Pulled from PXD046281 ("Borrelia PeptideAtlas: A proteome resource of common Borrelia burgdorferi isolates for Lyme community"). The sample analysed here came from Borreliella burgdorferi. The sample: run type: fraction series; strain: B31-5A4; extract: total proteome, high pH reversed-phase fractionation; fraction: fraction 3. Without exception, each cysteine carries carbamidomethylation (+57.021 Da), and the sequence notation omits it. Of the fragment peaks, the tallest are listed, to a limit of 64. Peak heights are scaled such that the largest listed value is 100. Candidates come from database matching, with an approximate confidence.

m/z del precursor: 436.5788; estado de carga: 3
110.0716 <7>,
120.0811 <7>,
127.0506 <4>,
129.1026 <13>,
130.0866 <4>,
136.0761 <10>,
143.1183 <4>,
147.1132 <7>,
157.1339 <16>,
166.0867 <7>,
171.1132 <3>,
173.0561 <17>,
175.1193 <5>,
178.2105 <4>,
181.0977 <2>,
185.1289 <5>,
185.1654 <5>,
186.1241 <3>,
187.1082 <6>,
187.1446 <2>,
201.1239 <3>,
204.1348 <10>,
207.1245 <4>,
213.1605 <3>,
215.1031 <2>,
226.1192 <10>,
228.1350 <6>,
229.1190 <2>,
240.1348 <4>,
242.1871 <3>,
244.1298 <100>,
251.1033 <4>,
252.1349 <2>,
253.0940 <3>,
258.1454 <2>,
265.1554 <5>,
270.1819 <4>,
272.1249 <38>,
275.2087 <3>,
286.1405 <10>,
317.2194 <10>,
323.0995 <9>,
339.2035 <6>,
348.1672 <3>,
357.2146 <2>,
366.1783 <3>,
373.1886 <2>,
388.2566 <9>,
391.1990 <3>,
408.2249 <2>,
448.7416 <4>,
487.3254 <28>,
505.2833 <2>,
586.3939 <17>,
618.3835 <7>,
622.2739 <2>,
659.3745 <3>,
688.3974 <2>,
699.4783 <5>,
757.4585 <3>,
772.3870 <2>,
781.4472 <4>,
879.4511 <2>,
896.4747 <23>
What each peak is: none
Top candidate: no reliable match